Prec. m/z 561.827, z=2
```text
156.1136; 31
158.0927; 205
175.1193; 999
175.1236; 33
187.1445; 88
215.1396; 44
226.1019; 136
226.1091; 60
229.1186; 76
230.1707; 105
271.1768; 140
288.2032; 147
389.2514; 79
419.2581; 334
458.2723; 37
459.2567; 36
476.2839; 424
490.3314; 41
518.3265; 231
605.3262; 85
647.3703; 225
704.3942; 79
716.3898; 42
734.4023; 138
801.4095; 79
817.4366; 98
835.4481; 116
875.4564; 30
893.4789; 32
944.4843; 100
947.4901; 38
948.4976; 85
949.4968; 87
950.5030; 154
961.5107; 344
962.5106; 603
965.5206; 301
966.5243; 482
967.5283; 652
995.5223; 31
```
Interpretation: [+304.2071]-NVESTLR
P(correct): 0.99
Theoretical neutral mass: 1121.6365 Da | Explained intensity: 52% | Bonds covered: 6 of 6 | Measured neutral mass: 1121.639 Da | Order not shown by the fragments: none
Peak annotations:
175.1193,y1
288.2032,y2
389.2514,y3
476.2839,y4
605.3262,y5
704.3942,y6
419.2581,b1
518.3265,b2
647.3703,b3
734.4023,b4
835.4481,b5
158.0927,y1-NH3
271.1768,y2-NH3
458.2723,y4-H2O
459.2567,y4-NH3
716.3898,b4-H2O
817.4366,b5-H2O
490.3314,a2
187.1445,TL-CO internal
215.1396,TL internal
229.1186,VE internal

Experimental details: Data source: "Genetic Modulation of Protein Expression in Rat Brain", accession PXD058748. This sample is of Rattus norvegicus origin. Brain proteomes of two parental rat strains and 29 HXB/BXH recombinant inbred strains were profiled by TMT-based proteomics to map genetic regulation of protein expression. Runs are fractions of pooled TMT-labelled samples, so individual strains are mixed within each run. Recorded for this sample: material: whole brain. Protease used: trypsin. MS/MS on Orbitrap Fusion, fragmentation by HCD.